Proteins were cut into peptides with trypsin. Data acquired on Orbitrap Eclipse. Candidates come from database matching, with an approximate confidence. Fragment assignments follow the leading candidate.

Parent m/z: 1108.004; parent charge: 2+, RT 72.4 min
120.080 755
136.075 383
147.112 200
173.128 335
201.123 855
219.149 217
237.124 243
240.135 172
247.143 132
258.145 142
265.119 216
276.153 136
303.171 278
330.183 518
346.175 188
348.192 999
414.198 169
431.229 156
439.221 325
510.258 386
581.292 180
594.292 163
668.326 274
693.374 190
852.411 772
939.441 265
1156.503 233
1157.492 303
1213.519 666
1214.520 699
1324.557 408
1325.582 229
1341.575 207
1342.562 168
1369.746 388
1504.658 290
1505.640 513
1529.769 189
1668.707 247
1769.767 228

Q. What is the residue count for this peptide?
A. 20 residues long.

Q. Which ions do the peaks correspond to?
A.
348.192 b3+
201.123 b2+
852.411 y8+
120.080 immonium F
1214.520 y12+ 13C
1213.519 y12+
330.183 b3-H2O+
1324.557 y13-NH3+
510.258 y4+
136.075 immonium Y
173.128 a2+
439.221 y3+
1504.658 y14+
668.326 y6+
939.441 y9+
237.124 int(TY-CO)
1156.503 y11+
219.149 int(FV-CO)
265.119 int(TY)
1341.575 y13+
147.112 y1+
693.374 b6-H2O+
581.292 y5+
414.198 int(PSSAA)
258.145 y2-H2O+
276.153 y2+
247.143 int(FV)

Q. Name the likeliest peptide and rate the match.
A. SLFVTYYQGGC(+57.02)SPSSAAYEK, 0.99